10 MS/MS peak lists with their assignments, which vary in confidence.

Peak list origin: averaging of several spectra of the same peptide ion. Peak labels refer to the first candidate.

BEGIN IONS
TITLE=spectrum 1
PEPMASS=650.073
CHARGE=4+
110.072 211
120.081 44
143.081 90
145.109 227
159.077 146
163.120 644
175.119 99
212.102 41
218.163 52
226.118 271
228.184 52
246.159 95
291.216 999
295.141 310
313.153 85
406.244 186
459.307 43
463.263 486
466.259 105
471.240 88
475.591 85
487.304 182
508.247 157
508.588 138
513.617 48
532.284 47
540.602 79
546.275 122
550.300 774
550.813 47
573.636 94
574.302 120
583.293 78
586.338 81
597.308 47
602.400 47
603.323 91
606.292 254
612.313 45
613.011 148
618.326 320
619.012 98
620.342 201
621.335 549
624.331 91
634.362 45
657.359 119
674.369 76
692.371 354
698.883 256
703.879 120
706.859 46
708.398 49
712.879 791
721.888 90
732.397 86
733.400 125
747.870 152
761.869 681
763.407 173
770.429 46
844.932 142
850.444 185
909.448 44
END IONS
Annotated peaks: 110.072 [imm(H)], 120.081 [imm(F)], 143.081 [int AA], 145.109 [cleaved tag], 159.077 [int AS], 218.163 [a1], 226.118 [int QP], 246.159 [b1], 291.216 [y1], 295.141 [int PQS-18], 313.153 [int PQS], 406.244 [y2], 459.307 [a3], 463.263 [y3], 487.304 [b3], 508.247 [b12^3], 508.588 [b12^3+i], 532.284 [y4-18], 540.602 [b13^3], 550.300 [y4], 583.293 [b14^3], 603.323 [y5-18], 612.313 [b15^3], 620.342 [b10-98^2], 621.335 [y5], 634.362 [b4], 674.369 [y6-18], 692.371 [y6], 712.879 [b12-98^2], 761.869 [b12^2], 763.407 [y7], 850.444 [y8], 909.448 [b15-17^2]
Peptide call: [iTRAQ4plex]-TLQFT[Phospho]AHRASGQPQSAAASGDK[iTRAQ4plex]
How sure: 0.70
Lower-ranked matches: [iTRAQ4plex]-TLQFTAHRAS[Phospho]GQPQSAAASGDK[iTRAQ4plex] (0.30)
From protein: ADP-ribosylation factor GTPase-activating protein 1 (Arfgap1, Q9EPJ9)

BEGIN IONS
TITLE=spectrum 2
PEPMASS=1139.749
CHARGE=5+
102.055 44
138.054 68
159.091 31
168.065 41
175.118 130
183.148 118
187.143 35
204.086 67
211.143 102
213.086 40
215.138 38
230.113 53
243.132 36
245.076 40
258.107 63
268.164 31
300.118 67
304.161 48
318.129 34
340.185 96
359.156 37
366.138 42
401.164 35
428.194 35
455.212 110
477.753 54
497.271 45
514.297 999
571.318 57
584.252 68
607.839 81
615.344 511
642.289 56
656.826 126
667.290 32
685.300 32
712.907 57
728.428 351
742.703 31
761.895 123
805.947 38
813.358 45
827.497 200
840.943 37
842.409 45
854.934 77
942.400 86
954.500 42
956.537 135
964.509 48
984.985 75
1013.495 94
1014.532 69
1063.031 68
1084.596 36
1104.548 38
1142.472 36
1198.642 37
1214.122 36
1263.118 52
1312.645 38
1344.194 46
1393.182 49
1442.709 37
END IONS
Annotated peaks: 102.055 [imm(E)], 159.091 [imm(W)], 175.118 [y1], 183.148 [int PL-28], 187.143 [int TI-28], 211.143 [int PL], 215.138 [int TI], 230.113 [int TQ], 243.132 [int IE], 245.076 [int ED], 258.107 [int QE], 268.164 [int PLG], 300.118 [int STE-18], 304.161 [y2], 318.129 [int STE], 340.185 [int EPL], 359.156 [int TQE], 428.194 [int PLGC[Carbamidomethyl]], 455.212 [int PLED], 477.753 [b5^2], 497.271 [y4-17], 514.297 [y4], 584.252 [int PLEDE], 607.839 [b8-98^2], 615.344 [y5], 642.289 [int PLGC[Carbamidomethyl]VD], 656.826 [b8^2], 685.300 [int PLEDET], 712.907 [b10-98^2], 728.428 [y6], 742.703 [b16^3], 761.895 [b10^2], 805.947 [b11-98^2], 827.497 [y7], 842.409 [y14-18^2], 854.934 [b11^2], 954.500 [b5], 956.537 [y8], 964.509 [b14-98^2], 984.985 [y17^2], 1013.495 [b14^2], 1063.031 [b15^2], 1084.596 [y9], 1104.548 [b16-18^2], 1198.642 [y10], 1263.118 [b19-18^2], 1312.645 [b8], 1344.194 [b21-98^2], 1393.182 [b21^2], 1442.709 [y12]
Peptide call: [iTRAQ4plex]-RK[iTRAQ4plex]S[Phospho]VDTQEPLWSTEVTSETIEPLEDETQEPLGC[Carbamidomethyl]VDENQEVLTPLER
How sure: 0.85
Lower-ranked matches: anything else (0.15)
Chemical formula: C234[13C]6H386N61[15N]2O92PS
Explained intensity: 87%
From protein: Nestin (Nes, Q6P5H2)

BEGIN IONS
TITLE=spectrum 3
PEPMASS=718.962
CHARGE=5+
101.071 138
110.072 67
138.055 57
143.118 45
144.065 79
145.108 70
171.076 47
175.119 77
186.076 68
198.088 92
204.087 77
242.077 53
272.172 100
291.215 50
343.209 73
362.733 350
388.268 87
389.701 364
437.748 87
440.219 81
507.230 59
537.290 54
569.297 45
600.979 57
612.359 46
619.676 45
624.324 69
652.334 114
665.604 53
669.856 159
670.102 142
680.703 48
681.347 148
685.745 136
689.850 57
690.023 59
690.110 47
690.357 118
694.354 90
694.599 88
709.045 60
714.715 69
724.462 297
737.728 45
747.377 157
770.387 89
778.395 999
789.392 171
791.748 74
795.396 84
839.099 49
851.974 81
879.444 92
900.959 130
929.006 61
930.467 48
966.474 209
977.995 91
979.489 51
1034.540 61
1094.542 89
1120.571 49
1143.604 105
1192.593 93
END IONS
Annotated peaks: 101.071 [imm(Q)], 110.072 [imm(H)], 145.108 [cleaved tag], 175.119 [y1], 272.172 [y2], 343.209 [y3], 362.733 [b5-98^2], 389.701 [y8^2], 440.219 [y9^2], 507.230 [int PGSGHA], 537.290 [y5], 600.979 [b14^3], 624.324 [y6], 652.334 [b16^3], 681.347 [y7], 690.023 [b17^3], 690.357 [b17^3+i], 709.045 [b18^3], 724.462 [b5-98], 747.377 [b19^3], 778.395 [y8], 795.396 [b21^3], 851.974 [b14-98^2], 879.444 [y9], 900.959 [b14^2], 929.006 [b16-98^2], 966.474 [y10], 977.995 [b16^2], 1034.540 [b17^2], 1094.542 [y11], 1120.571 [b19^2], 1143.604 [b21-98^2], 1192.593 [b21^2]
Peptide call: [iTRAQ4plex]-LLRQS[Phospho]PPLAGREEEPGLGDSGIQSTPGSGHAPR
How sure: 0.99
Chemical formula: C146[13C]3H245N47[15N]O53P
Explained intensity: 67%
From protein: Palmitoyltransferase ZDHHC5 (Zdhhc5, Q8VDZ4)

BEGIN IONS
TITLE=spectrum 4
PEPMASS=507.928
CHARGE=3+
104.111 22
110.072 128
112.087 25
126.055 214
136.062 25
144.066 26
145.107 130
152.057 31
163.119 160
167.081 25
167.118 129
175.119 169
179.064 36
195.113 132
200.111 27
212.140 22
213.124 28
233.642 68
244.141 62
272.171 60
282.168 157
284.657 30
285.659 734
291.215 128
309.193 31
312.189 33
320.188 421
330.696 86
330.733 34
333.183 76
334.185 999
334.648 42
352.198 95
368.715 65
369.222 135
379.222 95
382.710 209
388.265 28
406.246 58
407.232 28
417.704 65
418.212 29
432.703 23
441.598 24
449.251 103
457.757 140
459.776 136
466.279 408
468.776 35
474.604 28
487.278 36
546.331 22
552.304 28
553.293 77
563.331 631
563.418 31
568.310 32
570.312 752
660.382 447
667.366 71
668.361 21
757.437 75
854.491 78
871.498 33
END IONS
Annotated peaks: 112.087 [imm(R-17)], 145.107 [cleaved tag], 167.118 [int PP-28], 175.119 [y1], 195.113 [int PP], 233.642 [y4^2], 244.141 [b3^2], 272.171 [y2], 282.168 [y5^2], 285.659 [b4-98^2], 330.696 [y6^2], 334.185 [b5-98^2], 334.648 [b4^2], 352.198 [y3-17], 369.222 [y3], 379.222 [y7^2], 382.710 [b6-98^2], 449.251 [y4-17], 466.279 [y4], 487.278 [b3], 563.331 [y5], 570.312 [b4-98], 660.382 [y6], 667.366 [b5-98], 668.361 [b5-98+i], 757.437 [y7], 854.491 [y8]
Peptide call: [iTRAQ4plex]-REGT[Phospho]PPPPPPPR
How sure: 0.99
Chemical formula: C62[13C]3H105N19[15N]O20P
Explained intensity: 71%
From protein: Nuclear receptor corepressor 2 (Ncor2, Q9WU42)

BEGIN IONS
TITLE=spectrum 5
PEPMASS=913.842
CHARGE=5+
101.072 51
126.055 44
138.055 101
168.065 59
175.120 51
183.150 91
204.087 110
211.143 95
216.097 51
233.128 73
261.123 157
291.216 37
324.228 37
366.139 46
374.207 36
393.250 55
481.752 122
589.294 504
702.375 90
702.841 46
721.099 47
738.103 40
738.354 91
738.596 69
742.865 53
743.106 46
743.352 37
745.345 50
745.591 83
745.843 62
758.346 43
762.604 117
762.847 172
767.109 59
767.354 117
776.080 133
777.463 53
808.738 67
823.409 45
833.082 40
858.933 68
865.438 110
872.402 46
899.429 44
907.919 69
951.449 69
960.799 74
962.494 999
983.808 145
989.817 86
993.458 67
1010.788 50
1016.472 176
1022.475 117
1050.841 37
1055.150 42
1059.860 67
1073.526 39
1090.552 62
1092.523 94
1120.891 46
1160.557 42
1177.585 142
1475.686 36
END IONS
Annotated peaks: 101.072 [imm(Q)], 175.120 [y1], 183.150 [int PL-28], 211.143 [int PL], 216.097 [int QS], 233.128 [int PY-28], 261.123 [int PY], 324.228 [int PLL], 374.207 [int PYI], 481.752 [y8^2], 589.294 [y5], 702.375 [y6], 702.841 [b12-98^2], 823.409 [b14-98^2], 858.933 [b15-98^2], 865.438 [y7], 872.402 [b14^2], 907.919 [b15^2], 962.494 [y8], 993.458 [b26^3], 1022.475 [b27^3], 1073.526 [y9-17], 1090.552 [y9], 1092.523 [b29^3], 1160.557 [y10-17], 1177.585 [y10]
Peptide call: [iTRAQ4plex]-AQQS[Phospho]TERDGAPHLQAPPRPSEDAEGQSPLLSQPYIPSTER
How sure: 0.65
Lower-ranked matches: [iTRAQ4plex]-AQQST[Phospho]ERDGAPHLQAPPRPSEDAEGQSPLLSQPYIPSTER (0.20)
From protein: Nuclear receptor-binding factor 2 (Nrbf2, Q8VCQ3)

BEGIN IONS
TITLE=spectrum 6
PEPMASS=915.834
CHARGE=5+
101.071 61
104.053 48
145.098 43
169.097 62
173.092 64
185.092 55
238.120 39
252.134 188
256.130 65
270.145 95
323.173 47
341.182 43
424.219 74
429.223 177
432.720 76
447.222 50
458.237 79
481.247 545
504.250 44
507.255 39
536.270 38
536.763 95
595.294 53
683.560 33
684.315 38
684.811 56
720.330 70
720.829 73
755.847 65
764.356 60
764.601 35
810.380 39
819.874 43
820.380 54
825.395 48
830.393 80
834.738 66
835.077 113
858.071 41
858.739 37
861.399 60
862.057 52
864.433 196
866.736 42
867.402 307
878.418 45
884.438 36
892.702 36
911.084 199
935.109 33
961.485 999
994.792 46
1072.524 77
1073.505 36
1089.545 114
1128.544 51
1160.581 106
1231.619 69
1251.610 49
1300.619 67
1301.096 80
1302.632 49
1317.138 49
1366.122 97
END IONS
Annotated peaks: 101.071 [imm(Q)], 104.053 [imm(M)], 145.098 [int AT-28], 169.097 [int PA], 173.092 [int AT], 252.134 [int PAT-18], 270.145 [int PAT], 323.173 [int QPP], 341.182 [int PATA], 424.219 [int QPPT], 429.223 [b3-98], 432.720 [y8^2], 447.222 [b6^2], 458.237 [y4], 481.247 [y9^2], 504.250 [int PPTAH], 536.270 [y10-18^2], 536.763 [y10-17^2], 595.294 [y5], 684.811 [b11^2], 720.330 [b12^2], 720.829 [b12^2+i], 755.847 [b13^2], 819.874 [b14^2], 820.380 [b14^2+i], 861.399 [b15-18^2], 864.433 [y8], 867.402 [b21^3], 911.084 [b22^3], 961.485 [y9], 1072.524 [y10-17], 1089.545 [y10], 1160.581 [y11], 1231.619 [y12], 1251.610 [b21-98^2], 1317.138 [b22-98^2], 1366.122 [b22^2]
Peptide call: [iTRAQ4plex]-SQS[Phospho]PLRGGMTEAAQTDK[iTRAQ4plex]QC[Carbamidomethyl]GQMPATATTAAAQPPTAHGPER
How sure: 0.75
Lower-ranked matches: [iTRAQ4plex]-S[Phospho]QSPLRGGMTEAAQTDK[iTRAQ4plex]QC[Carbamidomethyl]GQMPATATTAAAQPPTAHGPER (0.10); anything else (0.15)
From protein: BAG family molecular chaperone regulator 3 (Bag3, Q9JLV1)

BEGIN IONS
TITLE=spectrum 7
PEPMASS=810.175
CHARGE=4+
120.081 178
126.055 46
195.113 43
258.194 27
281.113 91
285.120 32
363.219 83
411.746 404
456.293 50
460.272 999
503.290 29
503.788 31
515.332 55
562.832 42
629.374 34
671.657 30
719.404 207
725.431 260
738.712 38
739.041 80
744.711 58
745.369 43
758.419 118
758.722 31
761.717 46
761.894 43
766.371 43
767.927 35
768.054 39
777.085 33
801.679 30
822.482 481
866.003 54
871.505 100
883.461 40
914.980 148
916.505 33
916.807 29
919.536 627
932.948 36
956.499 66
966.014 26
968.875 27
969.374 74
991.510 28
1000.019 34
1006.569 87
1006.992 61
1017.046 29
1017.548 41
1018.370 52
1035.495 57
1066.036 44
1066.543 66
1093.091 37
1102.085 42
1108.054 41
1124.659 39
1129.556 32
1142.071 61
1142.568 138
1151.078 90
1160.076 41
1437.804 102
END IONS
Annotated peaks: 120.081 [imm(F)], 195.113 [int PP], 258.194 [b1], 363.219 [y7^2], 411.746 [y8^2], 456.293 [y4], 460.272 [y9^2], 503.788 [y10^2], 515.332 [b4], 562.832 [b9^2], 629.374 [b5], 719.404 [b12-98^2], 725.431 [y7], 758.419 [b6], 767.927 [b13-98^2], 822.482 [y8], 871.505 [b7], 914.980 [b15^2], 916.505 [b16-98^2], 919.536 [y9], 956.499 [b16-18^2], 1000.019 [b17-18^2], 1006.569 [y10], 1017.046 [b18-98^2], 1017.548 [b18-98^2+i], 1066.036 [b18^2], 1066.543 [b18^2+i], 1108.054 [b19-17^2], 1124.659 [b9], 1151.078 [b20-18^2], 1160.076 [b20^2], 1437.804 [b12-98]
Peptide call: [iTRAQ4plex]-LSGINEIPRPFS[Phospho]PPVTSNTSPPPTAPLAR
How sure: 0.99
Chemical formula: C139[13C]3H230N38[15N]O45P
Explained intensity: 75%
From protein: F-BAR domain only protein 2 (Fcho2, Q3UQN2)

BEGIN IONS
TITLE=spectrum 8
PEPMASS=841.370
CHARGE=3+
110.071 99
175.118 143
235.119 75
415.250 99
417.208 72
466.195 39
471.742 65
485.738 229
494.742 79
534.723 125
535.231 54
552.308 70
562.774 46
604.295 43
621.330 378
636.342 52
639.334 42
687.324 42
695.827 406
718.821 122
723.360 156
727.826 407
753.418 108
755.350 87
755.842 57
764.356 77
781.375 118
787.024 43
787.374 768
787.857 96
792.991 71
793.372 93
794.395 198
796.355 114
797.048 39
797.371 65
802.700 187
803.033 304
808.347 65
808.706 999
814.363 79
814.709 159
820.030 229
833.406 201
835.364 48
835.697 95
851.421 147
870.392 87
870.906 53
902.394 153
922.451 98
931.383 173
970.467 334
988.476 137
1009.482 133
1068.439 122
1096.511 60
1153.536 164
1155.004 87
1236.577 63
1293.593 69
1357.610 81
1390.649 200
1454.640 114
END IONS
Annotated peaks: 110.071 [imm(H)], 175.118 [y1], 235.119 [int HP], 415.250 [b2], 417.208 [b6-98^2], 466.195 [b6^2], 485.738 [b7-98^2], 534.723 [b7^2], 535.231 [b7^2+i], 552.308 [b3], 562.774 [b9-98^2], 621.330 [b4-98], 695.827 [y15-64^2], 718.821 [y15-18^2], 723.360 [y7], 727.826 [y15^2], 764.356 [y16-64^2], 794.395 [y8], 796.355 [y16^2], 808.706 [p-98^3], 820.030 [p-64^3], 833.406 [b6-98], 835.364 [p-18^3], 835.697 [p-18^3+i], 870.392 [y18-64^2], 870.906 [y18-64^2+i], 902.394 [y18^2], 922.451 [y9], 931.383 [b6], 970.467 [b7-98], 1009.482 [y10], 1068.439 [b7], 1096.511 [y11], 1153.536 [y12], 1236.577 [y13-64], 1293.593 [y14-64], 1390.649 [y15-64], 1454.640 [y15]
Peptide call: [iTRAQ4plex]-NRHS[Phospho]PDHPGM[Oxidation]GSSQASSSSSLR
How sure: 0.99
Chemical formula: C93[13C]3H157N35[15N]O40PS
Explained intensity: 67%
From protein: Mediator of RNA polymerase II transcription subunit 19 (Med19, Q8C1S0)

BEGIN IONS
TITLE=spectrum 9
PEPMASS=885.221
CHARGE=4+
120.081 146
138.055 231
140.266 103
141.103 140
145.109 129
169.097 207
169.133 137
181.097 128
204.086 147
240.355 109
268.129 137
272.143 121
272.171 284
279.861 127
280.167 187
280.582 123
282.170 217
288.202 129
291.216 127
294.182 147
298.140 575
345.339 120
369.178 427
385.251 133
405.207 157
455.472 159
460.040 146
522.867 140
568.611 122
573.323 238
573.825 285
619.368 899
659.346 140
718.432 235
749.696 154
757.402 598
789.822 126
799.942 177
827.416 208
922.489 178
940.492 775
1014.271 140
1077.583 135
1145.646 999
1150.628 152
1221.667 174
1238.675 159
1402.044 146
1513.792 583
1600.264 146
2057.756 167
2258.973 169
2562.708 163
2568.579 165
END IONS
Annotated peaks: 141.103 [int PA-28], 145.109 [cleaved tag], 169.097 [int PA], 272.171 [y2], 282.170 [b1], 298.140 [int PAE], 369.178 [int PAEA], 385.251 [y3], 405.207 [b6-18^2], 573.323 [y10^2], 573.825 [y10^2+i], 619.368 [y5], 659.346 [b10^2], 718.432 [y6], 757.402 [b12^2], 827.416 [b6], 922.489 [b7-18], 940.492 [b7], 1145.646 [y10], 1150.628 [b9], 1513.792 [b12]
Peptide call: [iTRAQ4plex]-HPPSYTLPLS[Phospho]PVLSPTLPAEAPTTQVPHLPR
How sure: 0.70
Lower-ranked matches: [iTRAQ4plex]-HPPSYTLPLSPVLS[Phospho]PTLPAEAPTTQVPHLPR (0.20)
From protein: mRNA-decapping enzyme 1A (Dcp1a, Q91YD3)

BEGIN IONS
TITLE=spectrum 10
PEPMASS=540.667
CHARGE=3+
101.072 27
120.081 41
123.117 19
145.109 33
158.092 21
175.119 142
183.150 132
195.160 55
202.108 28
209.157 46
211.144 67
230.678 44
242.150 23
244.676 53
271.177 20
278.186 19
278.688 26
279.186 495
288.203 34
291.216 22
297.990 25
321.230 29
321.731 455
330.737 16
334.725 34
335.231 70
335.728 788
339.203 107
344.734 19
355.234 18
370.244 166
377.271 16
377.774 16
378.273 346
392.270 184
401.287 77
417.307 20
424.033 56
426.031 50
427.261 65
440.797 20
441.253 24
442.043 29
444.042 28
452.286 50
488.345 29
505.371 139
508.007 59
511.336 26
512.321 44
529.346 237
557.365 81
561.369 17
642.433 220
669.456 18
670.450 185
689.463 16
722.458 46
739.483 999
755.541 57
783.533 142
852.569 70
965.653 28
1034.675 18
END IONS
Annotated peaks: 101.072 [imm(Q)], 145.109 [cleaved tag], 158.092 [y1-17], 175.119 [y1], 183.150 [int LP-28], 209.157 [b1^2], 211.144 [int LP], 242.150 [int LQ], 244.676 [b2^2], 271.177 [y2-17], 279.186 [b3-98^2], 288.203 [y2], 335.728 [b4-98^2], 339.203 [int PLQ], 355.234 [int LQL], 370.244 [y6^2], 392.270 [b5-98^2], 401.287 [y3], 417.307 [b1], 440.797 [b6-98^2], 452.286 [int LPLQ], 488.345 [b2], 508.007 [p-98^3], 511.336 [y4-18], 512.321 [y4-17], 529.346 [y4], 557.365 [b3-98], 561.369 [b8-98^2], 642.433 [y5], 670.450 [b4-98], 722.458 [y6-17], 739.483 [y6], 783.533 [b5-98], 852.569 [y7], 965.653 [y8], 1034.675 [y9-98]
Peptide call: [iTRAQ4plex]-K[iTRAQ4plex]AS[Phospho]LLPLQLLR
How sure: 0.99
Chemical formula: C66[13C]6H131N18[15N]2O19P
Explained intensity: 73%
From protein: Ankyrin repeat domain-containing protein 33B (Ankrd33b, Q3U0L2)

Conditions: Derived from Mus musculus. For these spectra the fragmentation method was HCD.